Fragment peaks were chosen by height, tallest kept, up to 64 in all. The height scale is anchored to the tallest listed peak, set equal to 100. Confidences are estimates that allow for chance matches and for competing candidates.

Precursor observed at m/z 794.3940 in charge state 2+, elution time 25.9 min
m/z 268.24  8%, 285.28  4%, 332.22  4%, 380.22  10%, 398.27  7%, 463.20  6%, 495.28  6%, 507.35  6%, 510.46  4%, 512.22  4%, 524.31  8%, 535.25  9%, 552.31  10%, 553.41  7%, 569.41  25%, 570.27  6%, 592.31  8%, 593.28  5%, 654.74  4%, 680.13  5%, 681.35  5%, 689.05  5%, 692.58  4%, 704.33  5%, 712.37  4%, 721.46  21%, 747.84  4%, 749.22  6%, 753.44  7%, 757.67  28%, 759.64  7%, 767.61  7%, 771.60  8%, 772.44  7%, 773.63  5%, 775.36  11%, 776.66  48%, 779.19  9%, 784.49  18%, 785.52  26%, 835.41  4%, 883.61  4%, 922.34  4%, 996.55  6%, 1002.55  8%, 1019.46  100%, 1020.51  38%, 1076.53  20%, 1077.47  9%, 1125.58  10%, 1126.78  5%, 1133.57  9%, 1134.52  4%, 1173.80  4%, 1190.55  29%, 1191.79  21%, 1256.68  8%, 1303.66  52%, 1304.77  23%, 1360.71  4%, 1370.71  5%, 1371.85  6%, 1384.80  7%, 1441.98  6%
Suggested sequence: K(+57.02)VLGNPSNEEMNAK, 35% / (+57.02)-KVLGNPSNEEMNAK, 35%
Annotation, taking the likeliest candidate: 268.24 (b(2)-NH3), 285.28 (b(2)), 332.22 (y(3)), 380.22 (b(3)-H2O), 398.27 (b(3)), 463.20 (y(4)), 510.46 (y(9) 2+), 552.31 (b(5)-NH3), 569.41 (b(5)), 570.27 (b(5) M+1), 592.31 (y(5)), 704.33 (y(6)-NH3), 721.46 (y(6)), 753.44 (b(7)), 785.52 (parent-H2O 2+), 835.41 (y(7)), 996.55 (b(9)), 1002.55 (y(9)-NH3), 1019.46 (y(9)), 1020.51 (y(9) M+1), 1125.58 (b(10)), 1126.78 (b(10) M+1), 1133.57 (y(10)), 1134.52 (y(10) M+1), 1190.55 (y(11)), 1256.68 (b(11)), 1303.66 (y(12)), 1304.77 (y(12) M+1), 1370.71 (b(12)), 1384.80 (y(13)-H2O)

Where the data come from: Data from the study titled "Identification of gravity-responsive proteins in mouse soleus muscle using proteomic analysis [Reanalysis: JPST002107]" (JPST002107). The sample is from Mus musculus. Conditions of this sample: strain: C57BL/6J; material: soleus muscle; treatment: hypergravity. Cleavage enzyme: trypsin. Measurements were performed with LTQ Orbitrap Elite as the instrument. The fragment scans are low resolution (about ±0.5 m/z).